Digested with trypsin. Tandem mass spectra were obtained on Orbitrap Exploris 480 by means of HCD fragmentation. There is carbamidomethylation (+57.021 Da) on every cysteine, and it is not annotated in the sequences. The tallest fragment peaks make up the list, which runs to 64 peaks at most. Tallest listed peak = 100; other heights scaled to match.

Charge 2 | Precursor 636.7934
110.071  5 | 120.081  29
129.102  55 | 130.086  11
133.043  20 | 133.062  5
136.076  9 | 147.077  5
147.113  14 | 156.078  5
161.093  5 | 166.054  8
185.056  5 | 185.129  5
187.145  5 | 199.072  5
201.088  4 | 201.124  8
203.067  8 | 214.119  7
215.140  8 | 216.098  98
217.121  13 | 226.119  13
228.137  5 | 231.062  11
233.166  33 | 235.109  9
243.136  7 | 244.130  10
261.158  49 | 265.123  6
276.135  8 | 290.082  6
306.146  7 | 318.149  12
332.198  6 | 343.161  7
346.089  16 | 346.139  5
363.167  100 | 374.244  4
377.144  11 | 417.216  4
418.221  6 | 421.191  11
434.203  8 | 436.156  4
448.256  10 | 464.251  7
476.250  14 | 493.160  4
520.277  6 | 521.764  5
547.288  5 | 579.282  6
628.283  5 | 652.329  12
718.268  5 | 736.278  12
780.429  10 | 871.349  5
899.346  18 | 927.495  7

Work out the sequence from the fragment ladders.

Precursor: m/z 636.7934; charge: 2+; neutral mass: 1271.572 Da.

Start at 19.018 (water plus a proton) and follow the y series from the C-terminus:
y1 147.113: +128.095 = K
y2 261.158: +114.045 = N
y3 374.244: +113.086 = L/I
y5 652.329: +278.085 = a gap that may be D + Y, or M + M(+15.99) (this step gives no order)
y6 780.429: +128.100 = K
y7 927.495: +147.066 = F
Difference between MH+ and the last y ion: 345.08 = a gap of unknown composition

b series, reading in from the N-terminus, initial value a proton (1.007):
b2 231.062: +230.055 = a gap consistent with D + D
b3 346.089: +115.027 = D
b4 493.160: +147.071 = F
b6 736.278: +243.118 = a gap that may be D + K, or G + W, or R + S (this step gives no order)
b7 899.346: +163.068 = Y
How far from the last b ion to MH+ minus water? 355.22 = a gap of unknown composition

Given the precursor mass, the b ion at 736.278 and the y ion at 652.329 break bonds that are 115.02 apart: D

Sequence with mass gaps: [gap 230.055]DFKDYLNK. L stands for leucine or isoleucine, which have the same mass.

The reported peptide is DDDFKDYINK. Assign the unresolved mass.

- DD: calculated 230.054, observed 230.055
The peptide's calculated mass is 1271.567 Da.

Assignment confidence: 0.99
Assignments: 129.102 (y1-18), 261.158 (y2), 120.081 (immonium F), 899.346 (b7), 346.089 (b3), 147.113 (y1), 652.329 (y5), 736.278 (b6), 130.086 (y1-17), 231.062 (b2), 780.429 (y6), 244.130 (y2-17), 136.076 (immonium Y), 203.067 (a2), 464.251 (y7(2+)), 927.495 (y7), 579.282 (y9(2+)), 520.277 (y4-17), 521.764 (y8(2+)), 718.268 (b6-18), 628.283 (parent-17(2+)), 871.349 (a7), 374.244 (y3), 493.160 (b4)